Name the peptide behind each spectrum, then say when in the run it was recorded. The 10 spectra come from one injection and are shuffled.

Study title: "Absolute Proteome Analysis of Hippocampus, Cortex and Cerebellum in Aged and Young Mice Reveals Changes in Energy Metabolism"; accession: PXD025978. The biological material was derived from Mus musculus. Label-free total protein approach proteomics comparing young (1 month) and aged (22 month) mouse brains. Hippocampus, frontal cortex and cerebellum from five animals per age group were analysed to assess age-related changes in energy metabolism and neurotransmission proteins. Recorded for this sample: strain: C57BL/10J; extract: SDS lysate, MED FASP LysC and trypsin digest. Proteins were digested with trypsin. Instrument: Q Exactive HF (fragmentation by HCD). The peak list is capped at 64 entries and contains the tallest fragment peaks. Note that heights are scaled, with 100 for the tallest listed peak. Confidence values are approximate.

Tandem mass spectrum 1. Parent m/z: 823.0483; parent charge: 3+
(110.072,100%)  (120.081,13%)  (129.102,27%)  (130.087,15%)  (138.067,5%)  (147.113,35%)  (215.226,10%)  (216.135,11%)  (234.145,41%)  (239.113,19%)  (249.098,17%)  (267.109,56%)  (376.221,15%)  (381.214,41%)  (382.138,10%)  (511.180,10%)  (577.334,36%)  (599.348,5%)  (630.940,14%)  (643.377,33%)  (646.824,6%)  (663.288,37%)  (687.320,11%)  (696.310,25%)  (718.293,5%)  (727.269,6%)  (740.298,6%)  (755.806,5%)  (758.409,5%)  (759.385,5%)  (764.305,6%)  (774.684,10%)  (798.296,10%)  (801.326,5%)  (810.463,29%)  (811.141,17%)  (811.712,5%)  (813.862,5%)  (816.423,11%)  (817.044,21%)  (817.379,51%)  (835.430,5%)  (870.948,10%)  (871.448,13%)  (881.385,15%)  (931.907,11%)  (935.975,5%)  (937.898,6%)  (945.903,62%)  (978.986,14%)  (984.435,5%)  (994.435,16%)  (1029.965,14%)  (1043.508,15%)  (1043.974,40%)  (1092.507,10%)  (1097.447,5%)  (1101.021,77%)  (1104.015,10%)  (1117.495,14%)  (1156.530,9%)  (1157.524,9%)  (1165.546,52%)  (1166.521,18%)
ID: HEDESEAWLHRQNEEPVFSK, 99%
Peak labels:
mz,ion
110.072,immonium H
120.081,immonium F
129.102,y1-H2O
130.087,y1-NH3
147.113,y1
216.135,y2-H2O
234.145,y2
239.113,a2
249.098,b2-H2O
267.109,b2
381.214,y3
382.138,b3
511.180,b4
577.334,y5
798.296,b7
817.044,precursor-H2O+++
817.379,precursor-NH3+++
835.430,y7
870.948,y14++
871.448,y14++ isotope
881.385,b14++
945.903,b15++
978.986,y16++
994.435,b16++
1043.508,y17++
1043.974,b17++
1092.507,y18-NH3++
1097.447,b9
1101.021,y18++
1117.495,b18++
1156.530,y19-H2O++
1165.546,y19++
Eluted at 53.7 min

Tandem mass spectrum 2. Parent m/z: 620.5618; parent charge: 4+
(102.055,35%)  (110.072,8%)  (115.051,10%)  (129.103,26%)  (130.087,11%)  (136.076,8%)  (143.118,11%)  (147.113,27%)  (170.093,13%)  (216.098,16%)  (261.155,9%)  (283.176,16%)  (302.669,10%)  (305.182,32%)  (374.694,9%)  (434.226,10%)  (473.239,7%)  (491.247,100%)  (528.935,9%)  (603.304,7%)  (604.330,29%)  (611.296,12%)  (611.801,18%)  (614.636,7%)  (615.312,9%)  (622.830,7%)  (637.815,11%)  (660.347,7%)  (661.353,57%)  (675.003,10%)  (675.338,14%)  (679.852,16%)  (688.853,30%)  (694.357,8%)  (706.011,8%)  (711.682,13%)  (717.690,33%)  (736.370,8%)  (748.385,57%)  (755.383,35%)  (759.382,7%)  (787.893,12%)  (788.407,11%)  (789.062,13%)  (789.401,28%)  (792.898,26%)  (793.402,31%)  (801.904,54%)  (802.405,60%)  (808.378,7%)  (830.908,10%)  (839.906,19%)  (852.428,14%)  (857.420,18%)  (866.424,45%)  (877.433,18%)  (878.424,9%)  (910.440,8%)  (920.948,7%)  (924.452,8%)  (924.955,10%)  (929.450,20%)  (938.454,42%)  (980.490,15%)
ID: GGTLQRSTSFRQGPEESGLGEGTK, 99%
Peak labels:
mz,ion
102.055,immonium E
115.051,b2
129.103,y1-H2O
130.087,y1-NH3
147.113,y1
216.098,b3
302.669,y6++
305.182,y3
374.694,y8++
434.226,y4
473.239,y5-H2O
491.247,y5
604.330,y6
660.347,b12++
661.353,y7
675.003,y19+++
675.338,y19+++ isotope
679.852,b13-H2O++
688.853,b13++
717.690,y20+++
748.385,y8
755.383,y21+++
789.062,y22+++
789.401,y22+++ isotope
792.898,b15-H2O++
793.402,b15-NH3++
801.904,b15++
802.405,b15++ isotope
830.908,y16-H2O++
839.906,y16++
857.420,b16-H2O++
866.424,b16++
877.433,y9
929.450,b18-H2O++
938.454,b18++
Eluted at 40.8 min

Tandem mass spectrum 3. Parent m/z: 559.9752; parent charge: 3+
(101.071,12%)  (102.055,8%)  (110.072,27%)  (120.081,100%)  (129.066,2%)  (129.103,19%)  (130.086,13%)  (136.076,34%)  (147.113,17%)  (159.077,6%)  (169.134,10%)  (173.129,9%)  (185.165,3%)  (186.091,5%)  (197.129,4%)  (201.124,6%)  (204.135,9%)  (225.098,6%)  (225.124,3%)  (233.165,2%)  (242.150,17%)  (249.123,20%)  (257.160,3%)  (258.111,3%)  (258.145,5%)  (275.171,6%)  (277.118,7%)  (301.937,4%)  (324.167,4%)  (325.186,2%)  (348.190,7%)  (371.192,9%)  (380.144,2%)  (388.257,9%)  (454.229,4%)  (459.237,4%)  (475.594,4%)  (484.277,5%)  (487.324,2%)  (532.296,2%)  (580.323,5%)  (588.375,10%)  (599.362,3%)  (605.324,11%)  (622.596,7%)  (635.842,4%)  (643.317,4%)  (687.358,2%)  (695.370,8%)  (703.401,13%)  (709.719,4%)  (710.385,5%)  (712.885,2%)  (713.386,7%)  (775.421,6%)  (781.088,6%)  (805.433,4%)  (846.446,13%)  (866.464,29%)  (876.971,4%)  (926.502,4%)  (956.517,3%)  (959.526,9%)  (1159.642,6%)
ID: LQELQTVYDTVLQK, 99%
Peak labels:
mz,ion
101.071,immonium Q
102.055,immonium E
129.103,y1-H2O
130.086,y1-NH3
136.076,immonium Y
147.113,y1
225.124,b2-NH3
242.150,b2
257.160,y2-H2O
258.145,y2-NH3
275.171,y2
371.192,b3
380.144,int. YDT
388.257,y3
484.277,b4
487.324,y4
588.375,y5
695.370,b6-H2O
703.401,y6
713.386,b6
866.464,y7
Eluted at 90.0 min

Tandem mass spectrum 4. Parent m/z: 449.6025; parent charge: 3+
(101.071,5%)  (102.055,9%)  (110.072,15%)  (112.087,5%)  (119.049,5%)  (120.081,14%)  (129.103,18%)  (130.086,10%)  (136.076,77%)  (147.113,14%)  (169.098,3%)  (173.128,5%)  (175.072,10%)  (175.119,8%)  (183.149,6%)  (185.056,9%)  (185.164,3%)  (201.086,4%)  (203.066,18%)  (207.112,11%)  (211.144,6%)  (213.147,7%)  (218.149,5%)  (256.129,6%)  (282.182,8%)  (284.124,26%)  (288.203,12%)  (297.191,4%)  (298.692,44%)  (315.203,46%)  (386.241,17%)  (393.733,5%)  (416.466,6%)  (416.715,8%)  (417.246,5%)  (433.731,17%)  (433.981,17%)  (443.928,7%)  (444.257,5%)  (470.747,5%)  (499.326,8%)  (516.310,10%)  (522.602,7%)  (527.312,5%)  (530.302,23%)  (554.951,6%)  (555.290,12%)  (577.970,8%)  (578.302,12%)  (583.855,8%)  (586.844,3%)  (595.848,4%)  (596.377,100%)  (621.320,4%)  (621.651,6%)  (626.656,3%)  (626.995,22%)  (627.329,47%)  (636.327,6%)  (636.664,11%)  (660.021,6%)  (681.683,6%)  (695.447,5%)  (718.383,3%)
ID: YLRRELVELR, 98%
Peak labels:
mz,ion
102.055,immonium E
112.087,immonium R-NH3
136.076,immonium Y
175.119,y1
288.203,y2
315.203,y5++
417.246,y3
443.928,precursor-NH3+++
516.310,y4
527.312,y8-NH3++
530.302,b8++
583.855,y9-NH3++
586.844,b9++
Eluted at 44.2 min

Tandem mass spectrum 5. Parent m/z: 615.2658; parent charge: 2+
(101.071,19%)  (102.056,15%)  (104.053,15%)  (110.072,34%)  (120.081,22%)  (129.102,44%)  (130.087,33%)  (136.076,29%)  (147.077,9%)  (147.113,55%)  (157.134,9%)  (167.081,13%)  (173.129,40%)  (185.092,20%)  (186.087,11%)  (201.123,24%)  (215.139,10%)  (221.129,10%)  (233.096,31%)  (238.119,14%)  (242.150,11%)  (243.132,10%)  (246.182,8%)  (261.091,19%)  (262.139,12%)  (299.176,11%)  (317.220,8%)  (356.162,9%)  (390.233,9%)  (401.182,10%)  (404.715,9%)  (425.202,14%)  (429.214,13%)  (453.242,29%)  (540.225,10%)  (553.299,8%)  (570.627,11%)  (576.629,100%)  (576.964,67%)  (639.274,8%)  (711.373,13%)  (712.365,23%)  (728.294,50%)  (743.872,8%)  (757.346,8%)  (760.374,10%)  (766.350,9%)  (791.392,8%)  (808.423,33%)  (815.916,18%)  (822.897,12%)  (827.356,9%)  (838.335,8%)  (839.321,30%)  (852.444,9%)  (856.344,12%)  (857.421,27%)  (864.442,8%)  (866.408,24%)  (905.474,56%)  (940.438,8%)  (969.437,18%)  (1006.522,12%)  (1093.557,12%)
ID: EMLQGMDYDK, 99%
Peak labels:
mz,ion
101.071,immonium Q
102.056,a1
104.053,immonium M
129.102,y1-H2O
130.087,y1-NH3
136.076,immonium Y
147.113,y1
233.096,a2
261.091,b2
262.139,y2
356.162,b3-H2O
425.202,y3
540.225,y4
728.294,y6
838.335,y7-H2O
839.321,y7-NH3
856.344,y7
969.437,y8
Eluted at 53.4 min

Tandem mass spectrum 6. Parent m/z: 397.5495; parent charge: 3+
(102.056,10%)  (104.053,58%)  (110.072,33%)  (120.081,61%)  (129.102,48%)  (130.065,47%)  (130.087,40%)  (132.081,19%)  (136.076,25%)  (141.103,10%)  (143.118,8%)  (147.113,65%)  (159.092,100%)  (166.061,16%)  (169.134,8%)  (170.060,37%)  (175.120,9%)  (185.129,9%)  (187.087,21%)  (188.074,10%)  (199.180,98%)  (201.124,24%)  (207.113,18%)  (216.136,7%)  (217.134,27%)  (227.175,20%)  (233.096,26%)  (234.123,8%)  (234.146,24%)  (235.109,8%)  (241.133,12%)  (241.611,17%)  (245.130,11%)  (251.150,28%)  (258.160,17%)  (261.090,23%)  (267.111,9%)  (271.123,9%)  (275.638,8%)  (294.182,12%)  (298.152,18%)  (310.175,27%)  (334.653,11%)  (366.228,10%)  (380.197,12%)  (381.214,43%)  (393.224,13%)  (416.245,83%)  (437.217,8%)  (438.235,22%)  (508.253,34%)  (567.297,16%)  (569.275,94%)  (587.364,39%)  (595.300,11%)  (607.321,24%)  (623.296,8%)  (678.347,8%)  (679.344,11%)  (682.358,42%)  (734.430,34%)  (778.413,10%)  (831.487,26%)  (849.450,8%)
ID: MEVPFAVRNK, 99%
Peak labels:
mz,ion
102.056,immonium E
104.053,immonium M
120.081,immonium F
129.102,y1-H2O
130.087,y1-NH3
147.113,y1
233.096,a2
261.090,b2
294.182,y5++
416.245,y7++
587.364,y5
734.430,y6
831.487,y7
Eluted at 57.0 min

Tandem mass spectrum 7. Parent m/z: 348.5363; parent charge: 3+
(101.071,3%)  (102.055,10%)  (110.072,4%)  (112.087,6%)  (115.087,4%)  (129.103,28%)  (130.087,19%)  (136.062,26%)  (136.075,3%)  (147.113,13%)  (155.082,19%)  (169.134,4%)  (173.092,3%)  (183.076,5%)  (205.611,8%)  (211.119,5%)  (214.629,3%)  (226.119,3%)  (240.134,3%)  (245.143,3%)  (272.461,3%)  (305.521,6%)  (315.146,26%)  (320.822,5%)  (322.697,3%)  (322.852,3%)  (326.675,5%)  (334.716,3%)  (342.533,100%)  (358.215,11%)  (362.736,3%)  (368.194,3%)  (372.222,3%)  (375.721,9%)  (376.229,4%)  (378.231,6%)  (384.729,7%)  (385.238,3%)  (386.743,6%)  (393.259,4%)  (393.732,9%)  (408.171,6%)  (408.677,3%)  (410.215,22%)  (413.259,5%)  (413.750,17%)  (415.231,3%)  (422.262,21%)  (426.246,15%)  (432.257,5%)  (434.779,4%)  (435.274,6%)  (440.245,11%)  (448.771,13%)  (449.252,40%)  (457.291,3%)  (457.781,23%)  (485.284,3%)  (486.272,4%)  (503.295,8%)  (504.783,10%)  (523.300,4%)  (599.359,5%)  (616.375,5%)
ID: EAARLAREK, 99%
Peak labels:
mz,ion
102.055,a1
112.087,immonium R-NH3
129.103,y1-H2O
130.087,y1-NH3
147.113,y1
173.092,a2
183.076,b2-H2O
205.611,b4-H2O++
305.521,y8+++
342.533,precursor-H2O+++
375.721,b7-H2O++
378.231,y6-NH3++
384.729,b7++
386.743,y6++
410.215,b4-H2O
413.259,y7-H2O++
413.750,y7-NH3++
415.231,y3-NH3
422.262,y7++
432.257,y3
440.245,b8-H2O++
448.771,y8-H2O++
449.252,b8++
457.781,y8++
485.284,y4-H2O
486.272,y4-NH3
503.295,y4
523.300,b5-H2O
616.375,y5
Eluted at 10.0 min

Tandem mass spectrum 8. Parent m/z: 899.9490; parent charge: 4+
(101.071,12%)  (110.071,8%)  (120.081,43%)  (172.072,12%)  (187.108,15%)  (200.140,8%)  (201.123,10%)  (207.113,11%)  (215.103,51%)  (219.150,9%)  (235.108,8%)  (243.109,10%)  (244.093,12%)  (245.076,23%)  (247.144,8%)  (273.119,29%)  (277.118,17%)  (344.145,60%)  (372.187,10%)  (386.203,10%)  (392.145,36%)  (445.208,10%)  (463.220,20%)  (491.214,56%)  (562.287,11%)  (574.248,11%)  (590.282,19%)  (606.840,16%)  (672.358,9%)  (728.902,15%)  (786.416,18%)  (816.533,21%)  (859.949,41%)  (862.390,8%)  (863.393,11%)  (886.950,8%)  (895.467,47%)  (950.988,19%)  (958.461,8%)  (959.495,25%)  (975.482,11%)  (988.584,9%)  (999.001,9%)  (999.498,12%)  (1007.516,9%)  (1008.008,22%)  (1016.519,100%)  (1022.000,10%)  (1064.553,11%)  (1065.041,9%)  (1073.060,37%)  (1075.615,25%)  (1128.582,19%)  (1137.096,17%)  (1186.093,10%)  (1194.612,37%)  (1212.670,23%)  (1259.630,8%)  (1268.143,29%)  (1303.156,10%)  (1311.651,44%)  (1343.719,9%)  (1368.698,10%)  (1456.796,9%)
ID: VDEFVTGNLSFDQINQAFDLMHSGDSIRTVLK, 99%
Peak labels:
mz,ion
101.071,immonium Q
110.071,immonium H
120.081,immonium F
172.072,int. GN
187.108,a2
201.123,int. VT
207.113,int. SF-CO
215.103,b2
219.150,int. FV-CO
235.108,int. SF
243.109,int. NQ
244.093,int. DQ
245.076,int. DE
247.144,int. FV
273.119,int. TGN
277.118,int. EF
344.145,b3
372.187,int. VTGN
386.203,int. TGNL
392.145,int. DEF
463.220,a4
491.214,b4
562.287,a5
590.282,b5
606.840,y11++
672.358,y12++
728.902,y13++
786.416,y14++
816.533,y7
859.949,y15++
862.390,b8
886.950,y16-NH3++
895.467,y16++
950.988,y17-NH3++
958.461,b9-NH3
959.495,y17++
975.482,b9
988.584,y9
1007.516,y18-H2O++
1008.008,y18-NH3++
1016.519,y18++
1064.553,y19-NH3++
1073.060,y19++
1075.615,y10
1128.582,y20-NH3++
1137.096,y20++
1186.093,y21-NH3++
1194.612,y21++
1212.670,y11
1259.630,y22-NH3++
1268.143,y22++
1311.651,y23++
1343.719,y12
1456.796,y13
Eluted at 104.8 min

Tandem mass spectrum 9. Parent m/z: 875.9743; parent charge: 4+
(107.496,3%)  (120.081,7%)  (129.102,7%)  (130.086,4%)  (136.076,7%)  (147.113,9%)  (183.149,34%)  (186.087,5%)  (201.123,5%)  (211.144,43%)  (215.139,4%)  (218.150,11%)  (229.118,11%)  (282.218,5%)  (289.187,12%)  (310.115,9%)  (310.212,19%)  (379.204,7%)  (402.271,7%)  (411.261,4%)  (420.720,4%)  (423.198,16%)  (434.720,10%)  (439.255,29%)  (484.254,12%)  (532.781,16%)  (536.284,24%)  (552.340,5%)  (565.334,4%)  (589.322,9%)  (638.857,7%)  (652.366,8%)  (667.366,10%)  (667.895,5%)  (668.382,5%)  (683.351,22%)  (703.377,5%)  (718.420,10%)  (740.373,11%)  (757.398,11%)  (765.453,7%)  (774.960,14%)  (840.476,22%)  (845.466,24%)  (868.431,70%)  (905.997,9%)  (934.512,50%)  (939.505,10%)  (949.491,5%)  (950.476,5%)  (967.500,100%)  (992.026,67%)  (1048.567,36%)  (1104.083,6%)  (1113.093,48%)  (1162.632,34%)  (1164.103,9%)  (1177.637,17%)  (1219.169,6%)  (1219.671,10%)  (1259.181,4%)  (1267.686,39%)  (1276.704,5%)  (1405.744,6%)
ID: DGHLLFGQVPLVEIDGMMLTQTRAILSYLAAK, 99%
Peak labels:
mz,ion
120.081,immonium F
129.102,y1-H2O
130.086,y1-NH3
136.076,immonium Y
147.113,y1
183.149,int. PL-CO
186.087,int. GQ
201.123,y2-NH3
211.144,int. PL
215.139,int. LT
218.150,y2
229.118,int. VE
289.187,y3
310.115,b3
310.212,int. VPL
402.271,y4
423.198,b4
434.720,b8++
439.255,int. PLVE
484.254,b9++
532.781,b10++
536.284,b5
552.340,int. PLVEI
565.334,y5
589.322,b11++
638.857,b12++
652.366,y6
667.366,int. PLVEID
667.895,y12++
683.351,b6
703.377,b13++
718.420,y13++
740.373,b7
765.453,y7
774.960,y14++
840.476,y15++
845.466,y23+++
868.431,b8
905.997,y16++
934.512,y17++
939.505,a9
949.491,b9-H2O
950.476,b9-NH3
967.500,b9
992.026,y18++
1048.567,y19++
1104.083,y20-H2O++
1113.093,y20++
1162.632,y21++
1177.637,b11
1219.169,y22++
1219.671,y22++ isotope
1259.181,y23-NH3++
1267.686,y23++
1276.704,b12
1405.744,b13
Eluted at 106.3 min

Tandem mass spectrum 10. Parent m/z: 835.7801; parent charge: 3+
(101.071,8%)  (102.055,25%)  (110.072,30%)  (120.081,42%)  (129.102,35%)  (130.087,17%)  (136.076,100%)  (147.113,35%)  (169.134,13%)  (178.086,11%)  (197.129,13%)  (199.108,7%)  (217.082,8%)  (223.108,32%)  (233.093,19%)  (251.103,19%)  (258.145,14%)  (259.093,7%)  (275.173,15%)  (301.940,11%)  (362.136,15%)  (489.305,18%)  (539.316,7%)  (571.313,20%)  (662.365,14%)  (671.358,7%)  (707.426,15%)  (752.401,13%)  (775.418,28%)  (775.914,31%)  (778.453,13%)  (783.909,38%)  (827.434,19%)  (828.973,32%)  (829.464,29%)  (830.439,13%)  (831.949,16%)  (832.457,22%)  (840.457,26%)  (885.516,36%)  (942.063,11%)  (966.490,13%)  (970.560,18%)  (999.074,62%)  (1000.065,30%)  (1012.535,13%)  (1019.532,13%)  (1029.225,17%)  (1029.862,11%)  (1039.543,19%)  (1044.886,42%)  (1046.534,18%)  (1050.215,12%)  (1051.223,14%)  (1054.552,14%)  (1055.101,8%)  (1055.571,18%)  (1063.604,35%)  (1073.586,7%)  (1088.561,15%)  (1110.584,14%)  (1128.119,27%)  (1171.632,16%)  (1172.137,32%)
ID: YSEEGGLINESLRDQLLVTIQK, 99%
Peak labels:
mz,ion
101.071,immonium Q
102.055,immonium E
129.102,y1-H2O
130.087,y1-NH3
136.076,immonium Y
147.113,y1
217.082,int. SE
223.108,a2
233.093,b2-H2O
251.103,b2
258.145,y2-NH3
259.093,int. EE
275.173,y2
362.136,b3-H2O
489.305,y4
707.426,y12++
828.973,y14++
885.516,y15++
942.063,y16++
970.560,y17++
999.074,y18++
1055.101,y19-NH3++
1063.604,y19++
1128.119,y20++
1171.632,y21++
1172.137,y21++ isotope
Eluted at 97.5 min